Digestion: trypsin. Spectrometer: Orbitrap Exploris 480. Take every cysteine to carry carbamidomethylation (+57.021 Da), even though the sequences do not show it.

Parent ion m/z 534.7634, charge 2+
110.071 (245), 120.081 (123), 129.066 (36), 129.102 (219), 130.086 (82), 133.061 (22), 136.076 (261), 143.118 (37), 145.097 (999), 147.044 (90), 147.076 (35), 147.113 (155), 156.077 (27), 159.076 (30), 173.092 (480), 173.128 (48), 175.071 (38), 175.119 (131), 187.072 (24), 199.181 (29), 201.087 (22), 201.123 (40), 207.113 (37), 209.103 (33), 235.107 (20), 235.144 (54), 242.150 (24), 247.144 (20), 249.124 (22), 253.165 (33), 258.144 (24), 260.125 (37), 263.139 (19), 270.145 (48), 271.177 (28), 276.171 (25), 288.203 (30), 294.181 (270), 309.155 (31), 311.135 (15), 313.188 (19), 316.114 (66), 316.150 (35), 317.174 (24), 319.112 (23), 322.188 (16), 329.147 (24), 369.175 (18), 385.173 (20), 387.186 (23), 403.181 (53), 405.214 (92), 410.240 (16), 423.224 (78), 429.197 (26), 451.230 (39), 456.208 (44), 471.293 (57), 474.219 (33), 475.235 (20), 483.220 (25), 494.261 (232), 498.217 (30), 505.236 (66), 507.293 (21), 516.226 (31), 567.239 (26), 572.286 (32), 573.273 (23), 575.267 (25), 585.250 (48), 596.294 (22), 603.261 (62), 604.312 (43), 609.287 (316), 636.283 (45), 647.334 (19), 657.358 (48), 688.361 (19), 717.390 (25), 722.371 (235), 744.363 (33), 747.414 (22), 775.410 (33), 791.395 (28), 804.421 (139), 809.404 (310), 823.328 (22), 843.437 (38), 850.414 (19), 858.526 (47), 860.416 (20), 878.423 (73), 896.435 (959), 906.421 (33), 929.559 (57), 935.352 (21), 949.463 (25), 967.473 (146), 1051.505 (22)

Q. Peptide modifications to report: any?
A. Modifications to report: none.

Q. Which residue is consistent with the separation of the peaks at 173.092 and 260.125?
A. The gap is 87.033, which matches serine (S), residue mass 87.032.

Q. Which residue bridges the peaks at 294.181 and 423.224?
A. Gap of 129.043 observed, consistent with residue mass 129.043 for glutamate (E).

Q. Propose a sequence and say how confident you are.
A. TASSLDAEFK
How sure: 99%

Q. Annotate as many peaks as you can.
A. a2 (145.097); y8 (896.435); b2 (173.092); y5 (609.287); y7 (809.404); y2 (294.181); y6 (722.371); y4 (494.261); y1-H2O (129.102); y1 (147.113); y9 (967.473); imm F (120.081); y3-H2O (405.214); y1-NH3 (130.086); y3 (423.224); y8-H2O (878.423); int(DAE) (316.114); int(SSLD) (403.181); int(SL-CO) (173.128); int(SL) (201.123); int(SS) (175.071); b3 (260.125); int(SLD) (316.150); int(SS-CO) (147.076); int(AS) (159.076); y7-H2O (791.395); int(LDAE) (429.197); b6 (575.267); y2-H2O (276.171); y9-H2O (949.463); int(DA) (187.072); b4-H2O (329.147); int(SLDA) (387.186); int(AE) (201.087); y9-H2O++ (475.235)

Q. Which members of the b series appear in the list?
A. b2, b3 and b6.

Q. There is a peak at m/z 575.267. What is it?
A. The signal at m/z 575.267 corresponds to b6, namely the first 6 residues (TASSLD), charge 1+.

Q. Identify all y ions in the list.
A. y1, y2, y3, y4, y5, y6, y7, y8 and y9.

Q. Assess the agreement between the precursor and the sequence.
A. The mass error is -1.2 ppm, as the calculated m/z is 534.7640.